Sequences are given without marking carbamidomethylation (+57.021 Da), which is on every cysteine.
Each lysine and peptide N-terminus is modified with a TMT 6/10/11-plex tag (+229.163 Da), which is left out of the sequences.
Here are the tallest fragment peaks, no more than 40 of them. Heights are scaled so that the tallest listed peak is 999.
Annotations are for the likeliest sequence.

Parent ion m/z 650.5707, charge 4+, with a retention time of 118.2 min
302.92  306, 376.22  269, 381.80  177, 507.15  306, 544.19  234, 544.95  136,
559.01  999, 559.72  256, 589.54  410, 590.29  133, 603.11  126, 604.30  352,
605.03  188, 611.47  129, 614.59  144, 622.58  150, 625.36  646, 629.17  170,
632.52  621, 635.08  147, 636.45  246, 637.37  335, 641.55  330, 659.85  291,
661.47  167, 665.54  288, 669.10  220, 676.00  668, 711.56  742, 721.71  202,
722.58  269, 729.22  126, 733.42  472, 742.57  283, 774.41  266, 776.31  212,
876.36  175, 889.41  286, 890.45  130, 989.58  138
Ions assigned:
y1 +K: 376.22
y2 +M: 507.15
y3 +P: 604.30
y3^2+: 302.92
y4 +G: 661.47
y5^2+ +T: 381.80
y9^2+: 559.01
y10^2+ +F: 632.52
y11^2+ +S: 676.00
y12^2+ +A: 711.56
y13^2+ +E: 776.31
b4: 774.41
b5 +D: 889.41
b8^2+ +CEA: 625.36
b10^2+ +SF: 742.57
b13^2+ +PGI: 876.36
b9-H2O^2+: 659.85
b10-H2O^2+: 733.42
b16-H2O^2+: 989.58
b5 isotope: 890.45
Likeliest peptide: YFAYDCEASFPGISTGPMK (near certain)
PTMs: only the fixed ones
Calculated monoisotopic mass: 2598.2540 Da
Mass error: -0.1 ppm
Bonds covered: 13 of 18
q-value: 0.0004
Protein's organism: Homo sapiens
Neutral mass: 2598.254 Da

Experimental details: Taxon: Homo sapiens. Sample conditions: fraction: 17. enzyme=trypsin. The measurements used Orbitrap Fusion Lumos as the mass spectrometer and CID for fragmentation. Fragment masses are of low resolution, good to about 0.5 m/z.